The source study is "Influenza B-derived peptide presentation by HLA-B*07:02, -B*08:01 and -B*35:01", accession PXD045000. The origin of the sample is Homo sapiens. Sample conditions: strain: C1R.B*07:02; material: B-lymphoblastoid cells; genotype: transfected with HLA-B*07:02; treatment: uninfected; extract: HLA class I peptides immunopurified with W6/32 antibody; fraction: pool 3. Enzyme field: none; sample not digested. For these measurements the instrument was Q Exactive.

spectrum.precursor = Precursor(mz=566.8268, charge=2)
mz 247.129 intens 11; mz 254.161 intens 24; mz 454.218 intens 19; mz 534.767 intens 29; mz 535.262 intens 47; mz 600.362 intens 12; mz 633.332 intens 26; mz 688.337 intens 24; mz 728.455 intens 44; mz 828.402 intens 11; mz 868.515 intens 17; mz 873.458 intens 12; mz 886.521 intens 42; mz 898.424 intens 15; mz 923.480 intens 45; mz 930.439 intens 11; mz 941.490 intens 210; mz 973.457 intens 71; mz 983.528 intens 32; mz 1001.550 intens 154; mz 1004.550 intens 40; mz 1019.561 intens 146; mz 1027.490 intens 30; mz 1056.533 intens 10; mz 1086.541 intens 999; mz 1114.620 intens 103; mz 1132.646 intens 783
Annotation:
mz,ion
247.13,y(2) +DL
1004.55,y(9)
600.36,b(5)
728.46,b(6) +K
886.52,b(8) +GT
1001.55,b(9) +D
868.52,b(8)-H2O
1132.65,parent
Call: KPRAFKGTDL 90%
Mods: none
Molecular formula: C51H85N15O14
Precursor mass error: -0.9 ppm
Cleavages seen: 5 of 9
Order taken from the database: P2-F5, G7-T8